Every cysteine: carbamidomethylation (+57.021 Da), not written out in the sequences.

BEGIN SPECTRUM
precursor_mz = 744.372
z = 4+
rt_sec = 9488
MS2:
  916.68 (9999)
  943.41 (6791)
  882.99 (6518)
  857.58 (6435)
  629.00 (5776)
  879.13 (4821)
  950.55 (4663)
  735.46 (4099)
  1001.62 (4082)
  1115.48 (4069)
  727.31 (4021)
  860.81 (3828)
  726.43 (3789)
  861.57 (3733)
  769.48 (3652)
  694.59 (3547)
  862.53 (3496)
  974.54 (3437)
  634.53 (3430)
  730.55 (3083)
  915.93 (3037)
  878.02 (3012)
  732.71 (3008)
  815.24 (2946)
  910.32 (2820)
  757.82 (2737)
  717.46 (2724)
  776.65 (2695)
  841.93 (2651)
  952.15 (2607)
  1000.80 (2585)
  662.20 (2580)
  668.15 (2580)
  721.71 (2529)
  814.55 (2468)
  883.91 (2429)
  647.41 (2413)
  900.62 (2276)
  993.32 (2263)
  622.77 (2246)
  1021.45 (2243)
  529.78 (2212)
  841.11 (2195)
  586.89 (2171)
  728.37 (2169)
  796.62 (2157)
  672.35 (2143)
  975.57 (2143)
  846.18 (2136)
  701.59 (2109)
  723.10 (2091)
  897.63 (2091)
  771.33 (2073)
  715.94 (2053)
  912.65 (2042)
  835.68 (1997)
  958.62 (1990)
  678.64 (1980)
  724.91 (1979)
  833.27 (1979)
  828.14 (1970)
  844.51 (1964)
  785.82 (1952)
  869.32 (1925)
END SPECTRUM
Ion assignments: 586.89 -> b11++, 647.41 -> y5+, 694.59 -> y13++, 915.93 -> b18++, 950.55 -> y18++, 974.54 -> y8+, 975.57 -> y8+ isotope, 1115.48 -> b22++
Leading candidate: ALHFNTYGGNPLACAVGSAVLDVIEEEK
Confidence: probable, 90%
Modified residues: only the fixed ones
Elemental formula: C131H204N34O43S
Monoisotopic mass: 2973.4542 Da
Matched intensity: 13%
Bond coverage: 7 of 27
Measured neutral mass: 2973.459 Da
Order not shown by the fragments: A1-N10, L12-A15, V16-S18, A19-V20, L21-D22, I24-K28

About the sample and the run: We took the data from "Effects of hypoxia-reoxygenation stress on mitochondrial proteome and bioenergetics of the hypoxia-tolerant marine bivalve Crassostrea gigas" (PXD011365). Species sampled: Magallana gigas. Experimental condition: material: gill mitochondria; extract: phosphoprotein-enriched mitochondrial proteins. Digestion protease: trypsin. The fragments were produced by CID. Expect fragment mass errors of up to 0.5 m/z.